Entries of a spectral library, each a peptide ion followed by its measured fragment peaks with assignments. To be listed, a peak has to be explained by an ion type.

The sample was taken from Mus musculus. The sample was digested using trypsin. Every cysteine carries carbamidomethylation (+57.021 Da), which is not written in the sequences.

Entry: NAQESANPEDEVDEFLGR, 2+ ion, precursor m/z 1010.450
- 101.07 (131) = imm Q
- 158.09 (72) = a2
- 175.12 (95) = y1
- 186.09 (49) = b2
- 232.14 (134) = y2
- 258.11 (108) = QE internal
- 314.15 (179) = b3
- 345.22 (55) = y3
- 426.16 (48) = b4-NH3
- 443.19 (106) = b4
- 492.29 (113) = y4
- 530.22 (53) = b5
- 583.24 (64) = b6-H2O
- 621.34 (146) = y5
- 736.36 (124) = y6
- 835.43 (81) = y7
- 964.46 (128) = y8
- 1079.50 (117) = y9
- 1208.55 (48) = y10
- 1305.59 (999) = y11
- 1402.61 (48) = y12-NH3
- 1419.64 (232) = y12
- 1490.67 (111) = y13
- 1577.71 (185) = y14
- 1706.74 (66) = y15
Match probability: 0.99

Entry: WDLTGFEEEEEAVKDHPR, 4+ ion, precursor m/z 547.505
- 102.06 (357) = imm E
- 110.07 (77) = imm H
- 120.08 (999) = imm F
- 159.09 (217) = imm W
- 175.12 (165) = y1
- 201.12 (215) = DL-CO internal
- 229.12 (100) = DL internal
- 231.10 (62) = EE-CO internal
- 241.08 (162) = EE-H2O internal
- 259.09 (127) = EE internal
- 272.17 (179) = y2
- 409.23 (330) = y3
- 411.73 (76) = y7(2+)
- 467.25 (59) = y8-H2O(2+)
- 476.26 (84) = y8(2+)
- 524.26 (123) = y4
- 531.77 (87) = y9-H2O(2+)
- 540.77 (107) = y9(2+)
- 573.27 (59) = b5
- 596.29 (96) = y10-H2O(2+)
- 605.29 (164) = y10(2+)
- 652.35 (234) = y5
- 660.81 (106) = y11-H2O(2+)
- 669.82 (212) = y11(2+)
- 725.34 (138) = y12-H2O(2+)
- 734.33 (118) = y12(2+)
- 751.42 (105) = y6
- 822.46 (105) = y7
- 951.49 (54) = y8
Match probability: 0.99